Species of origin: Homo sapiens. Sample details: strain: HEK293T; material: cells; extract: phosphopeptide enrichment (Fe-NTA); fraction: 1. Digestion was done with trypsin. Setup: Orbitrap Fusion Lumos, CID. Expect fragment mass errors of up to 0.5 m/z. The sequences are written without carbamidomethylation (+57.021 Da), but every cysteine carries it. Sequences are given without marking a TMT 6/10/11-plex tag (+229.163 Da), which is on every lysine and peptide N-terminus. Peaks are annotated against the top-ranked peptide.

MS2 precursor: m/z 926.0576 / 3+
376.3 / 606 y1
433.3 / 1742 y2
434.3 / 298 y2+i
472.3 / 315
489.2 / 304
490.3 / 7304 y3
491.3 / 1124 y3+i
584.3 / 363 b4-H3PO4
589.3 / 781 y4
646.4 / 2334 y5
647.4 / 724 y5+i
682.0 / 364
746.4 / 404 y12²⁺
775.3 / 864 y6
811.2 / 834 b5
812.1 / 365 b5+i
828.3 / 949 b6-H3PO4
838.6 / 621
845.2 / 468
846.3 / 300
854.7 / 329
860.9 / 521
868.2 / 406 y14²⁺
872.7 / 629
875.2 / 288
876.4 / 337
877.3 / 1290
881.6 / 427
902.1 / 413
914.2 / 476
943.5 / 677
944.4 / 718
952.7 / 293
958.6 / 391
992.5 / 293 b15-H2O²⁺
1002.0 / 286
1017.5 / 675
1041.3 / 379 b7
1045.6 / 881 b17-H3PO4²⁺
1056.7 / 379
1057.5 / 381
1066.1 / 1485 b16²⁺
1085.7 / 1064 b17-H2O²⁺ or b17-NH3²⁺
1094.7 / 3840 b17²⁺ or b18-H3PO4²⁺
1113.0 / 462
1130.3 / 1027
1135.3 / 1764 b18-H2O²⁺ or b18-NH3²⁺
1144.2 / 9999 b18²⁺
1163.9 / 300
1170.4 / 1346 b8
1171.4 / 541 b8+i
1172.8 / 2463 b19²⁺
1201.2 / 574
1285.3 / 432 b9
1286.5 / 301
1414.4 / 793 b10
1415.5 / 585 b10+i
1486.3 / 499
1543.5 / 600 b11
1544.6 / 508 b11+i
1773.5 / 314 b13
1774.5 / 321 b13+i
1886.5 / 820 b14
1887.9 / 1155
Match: DGS(ph)LEDDEDEEDDLDEGVGGK - almost certain
Modifications: phosphorylation on S3; Elemental formula: C103[13C]8H173N24[15N]2O54P; Cleavages seen: 14 of 20; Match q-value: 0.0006; Neutral mass: 2775.151 Da